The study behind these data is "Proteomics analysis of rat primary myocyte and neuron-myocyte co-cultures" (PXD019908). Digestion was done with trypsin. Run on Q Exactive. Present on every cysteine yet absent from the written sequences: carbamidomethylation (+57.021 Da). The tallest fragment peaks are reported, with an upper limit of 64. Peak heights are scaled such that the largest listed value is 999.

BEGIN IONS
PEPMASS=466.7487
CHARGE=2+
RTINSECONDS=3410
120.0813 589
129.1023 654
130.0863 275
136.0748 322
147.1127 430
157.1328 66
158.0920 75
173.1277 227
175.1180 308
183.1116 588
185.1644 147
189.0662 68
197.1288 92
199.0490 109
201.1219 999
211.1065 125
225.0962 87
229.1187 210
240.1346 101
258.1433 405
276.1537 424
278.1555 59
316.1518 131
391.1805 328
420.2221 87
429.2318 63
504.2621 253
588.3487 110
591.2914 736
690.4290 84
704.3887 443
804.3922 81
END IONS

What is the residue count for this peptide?
8 residues.

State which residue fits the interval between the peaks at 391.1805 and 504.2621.
They sit 113.0816 apart, and that matches leucine or isoleucine (L/I) (residue mass 113.0841).

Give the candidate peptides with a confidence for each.
EVLSLDEK
P(correct): 0.99

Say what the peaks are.
129.1023 -> y1-H2O, 130.0863 -> y1-NH3, 147.1127 -> y1, 201.1219 -> a2, 211.1065 -> b2-H2O, 229.1187 -> b2, 258.1433 -> y2-H2O, 276.1537 -> y2, 391.1805 -> y3, 429.2318 -> b4, 504.2621 -> y4, 591.2914 -> y5, 704.3887 -> y6

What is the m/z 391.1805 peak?
Peak m/z 391.1805 -> y3: the last 3 residues (DEK), charge 1+.

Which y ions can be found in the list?
y1, y2, y3, y4, y5 and y6.

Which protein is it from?
Glutamine--fructose-6-phosphate aminotransferase [isomerizing] 2 (Gfpt2, Q4KMC4), residues 520 to 527.